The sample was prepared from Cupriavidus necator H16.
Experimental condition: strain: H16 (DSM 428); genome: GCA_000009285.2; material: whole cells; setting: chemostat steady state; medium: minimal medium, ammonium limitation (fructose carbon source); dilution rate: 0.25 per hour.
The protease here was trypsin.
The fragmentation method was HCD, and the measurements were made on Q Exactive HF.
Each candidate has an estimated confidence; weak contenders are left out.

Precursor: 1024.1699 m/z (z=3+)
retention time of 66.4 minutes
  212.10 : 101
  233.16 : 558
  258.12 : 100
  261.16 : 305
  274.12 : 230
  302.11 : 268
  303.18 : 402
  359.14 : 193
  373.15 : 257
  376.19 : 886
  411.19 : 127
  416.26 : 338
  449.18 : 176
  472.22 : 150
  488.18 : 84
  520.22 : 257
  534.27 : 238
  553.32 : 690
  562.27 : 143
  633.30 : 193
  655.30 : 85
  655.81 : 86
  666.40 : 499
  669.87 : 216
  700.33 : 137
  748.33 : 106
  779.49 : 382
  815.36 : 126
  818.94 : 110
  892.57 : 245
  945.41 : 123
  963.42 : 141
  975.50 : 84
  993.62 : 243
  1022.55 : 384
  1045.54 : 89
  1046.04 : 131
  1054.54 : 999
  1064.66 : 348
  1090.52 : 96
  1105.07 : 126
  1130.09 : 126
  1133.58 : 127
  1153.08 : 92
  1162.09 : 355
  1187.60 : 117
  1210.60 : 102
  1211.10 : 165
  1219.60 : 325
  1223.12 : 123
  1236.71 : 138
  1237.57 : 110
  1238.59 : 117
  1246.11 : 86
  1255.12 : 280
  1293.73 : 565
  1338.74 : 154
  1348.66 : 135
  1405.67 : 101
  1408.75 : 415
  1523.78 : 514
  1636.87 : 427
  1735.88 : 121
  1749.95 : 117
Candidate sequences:
- IFDWADGGTPNM(+15.99)ILDDGGDATLLLHLGAR (prob. 99%)
Molecular formula: C135H208N36O44S
Error: +0.4 ppm
Explained intensity: 90%
Cleavages seen: 22 of 28
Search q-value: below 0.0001
Taxon: Cupriavidus necator
Measured neutral mass: 3069.488 Da
Order not fixed by the main ion series: I1-F2, P10-M12, G18-D19, G27-R29
Interpreted peaks:
- y(20)(2+), 1054.54
- b(3), 376.19
- y(5), 553.32
- y(13), 1293.73
- a(2), 233.16
- y(15), 1523.78
- y(6), 666.40
- y(16), 1636.87
- y(14), 1408.75
- y(3), 303.18
- y(20)-CH4SO(2+), 1022.55
- y(7), 779.49
- y(23)(2+), 1162.09
- y(10), 1064.66
- y(4), 416.26
- y(24)(2+), 1219.60
- b(2), 261.16
- y(25)(2+), 1255.12
- internal DW, 302.11
- internal DWA, 373.15
- internal FDWA, 520.22
- y(8), 892.57
- y(9), 993.62
- a(4), 534.27
- internal DW-CO, 274.12
- b(5), 633.30
- internal PNM(+15.99), 359.14
- internal FDW, 449.18
- y(24)-NH3(2+), 1211.10
- internal PNM(+15.99)I, 472.22
- b(4), 562.27
- b(9), 963.42
- y(12), 1236.71
- internal PNM(+15.99)ILD, 700.33
- y(20)-NH3(2+), 1046.04
- y(22)(2+), 1133.58
- y(23)-CH4SO(2+), 1130.09
- y(21)(2+), 1105.07
- b(9)-H2O, 945.41
- y(25)-CH4SO(2+), 1223.12
- y(17), 1749.95
- y(24)-CH4SO(2+), 1187.60
- y(16)(2+), 818.94
- b(6), 748.33
- y(24)-H2O(2+), 1210.60
- internal PN, 212.10
- y(27)(2+), 1405.67
- internal WA, 258.12
- y(23)-H2O(2+), 1153.08
- y(20)-H2O(2+), 1045.54
- y(25)-H2O(2+), 1246.11
- internal DWAD, 488.18